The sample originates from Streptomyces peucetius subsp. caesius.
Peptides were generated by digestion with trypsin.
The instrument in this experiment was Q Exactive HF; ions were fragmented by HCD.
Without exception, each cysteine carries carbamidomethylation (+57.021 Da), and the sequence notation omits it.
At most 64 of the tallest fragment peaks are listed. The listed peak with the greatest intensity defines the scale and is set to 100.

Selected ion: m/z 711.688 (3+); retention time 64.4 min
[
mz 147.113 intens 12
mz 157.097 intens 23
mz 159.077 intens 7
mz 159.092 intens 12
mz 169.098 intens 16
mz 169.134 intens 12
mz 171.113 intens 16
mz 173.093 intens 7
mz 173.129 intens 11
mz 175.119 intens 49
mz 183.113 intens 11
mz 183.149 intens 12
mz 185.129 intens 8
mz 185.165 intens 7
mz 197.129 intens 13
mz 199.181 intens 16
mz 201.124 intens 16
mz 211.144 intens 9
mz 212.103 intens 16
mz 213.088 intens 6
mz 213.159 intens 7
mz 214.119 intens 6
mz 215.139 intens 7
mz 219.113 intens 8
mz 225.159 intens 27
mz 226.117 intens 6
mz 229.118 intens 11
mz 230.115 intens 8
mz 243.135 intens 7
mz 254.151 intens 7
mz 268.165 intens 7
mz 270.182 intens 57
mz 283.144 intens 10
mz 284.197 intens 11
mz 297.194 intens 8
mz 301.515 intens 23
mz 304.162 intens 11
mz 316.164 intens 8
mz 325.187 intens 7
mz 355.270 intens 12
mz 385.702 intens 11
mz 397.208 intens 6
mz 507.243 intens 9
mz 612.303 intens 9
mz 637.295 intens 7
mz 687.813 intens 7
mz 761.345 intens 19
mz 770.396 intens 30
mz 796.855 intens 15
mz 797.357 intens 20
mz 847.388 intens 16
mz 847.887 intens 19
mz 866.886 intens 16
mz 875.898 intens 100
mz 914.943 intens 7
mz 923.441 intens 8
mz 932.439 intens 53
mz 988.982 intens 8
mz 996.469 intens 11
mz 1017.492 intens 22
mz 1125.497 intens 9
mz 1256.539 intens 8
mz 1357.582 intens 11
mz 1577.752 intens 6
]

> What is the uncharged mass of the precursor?
2132.042 Da, found by subtracting 1.00728 from the m/z and multiplying the difference by 3.

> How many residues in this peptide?
Its length is 18 residues.

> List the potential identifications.
VGLLGTAFTMEQDFYRER (prob. 0.99)

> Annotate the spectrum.
m/z 175.12: y1
m/z 304.16: y2
m/z 770.40: y5
m/z 385.70: y5^2
m/z 507.24: y7^2
m/z 687.81: y10^2
m/z 761.35: y11^2
m/z 847.39: y13^2
m/z 875.90: y14^2
m/z 932.44: y15^2
m/z 988.98: y16^2
m/z 1017.49: y17^2
m/z 157.10: b2
m/z 270.18: b3
m/z 1125.50: y8-NH3
m/z 1256.54: y9-NH3
m/z 1357.58: y10-NH3
m/z 866.89: y14-H2O^2
m/z 923.44: y15-H2O^2
m/z 159.08: internal GT
m/z 171.11: internal GL
m/z 173.09: internal TA
m/z 212.10: internal GTA-H2O
m/z 219.11: internal AF
m/z 230.12: internal GTA
m/z 284.20: internal GLL
m/z 847.89: y13^2 isotope